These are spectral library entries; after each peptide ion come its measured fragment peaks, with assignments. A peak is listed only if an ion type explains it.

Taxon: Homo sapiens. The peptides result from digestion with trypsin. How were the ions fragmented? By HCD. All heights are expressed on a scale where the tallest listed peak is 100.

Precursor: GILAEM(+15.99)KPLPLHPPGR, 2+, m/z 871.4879
(110.071,2) "H immonium", (143.117,3) "a2", (157.108,2) "y1-H2O", (171.113,2) "b2", (175.118,3) "y1"
(185.127,3) "LA internal", (276.135,8) "M(+15.99)K internal", (277.083,3) "EM(+15.99) internal", (284.195,10) "b3", (329.189,8) "y3"
(348.118,2) "AEM(+15.99) internal", (355.233,4) "b4", (405.176,2) "EM(+15.99)K internal", (408.233,4) "y4-H2O", (409.218,8) "y4-NH3"
(426.244,98) "y4", (456.280,3) "a5", (476.215,2) "AEM(+15.99)K internal", (484.274,4) "b5", (556.335,2) "y10 2+"
(558.338,3) "PLPLH internal", (563.304,11) "y5", (567.310,4) "b6-CH4SO", (773.437,28) "y7", (839.491,31) "parent-CH4SO 2+"
(839.990,42) "parent-CH4SO 2+ isotope", (969.548,3) "b9", (983.572,100) "y9", (1111.668,14) "y10", (1252.740,12) "b12-CH4SO"
(1253.747,13) "b12-CH4SO isotope", (1316.737,8) "b12"
ID confidence: confident, 99%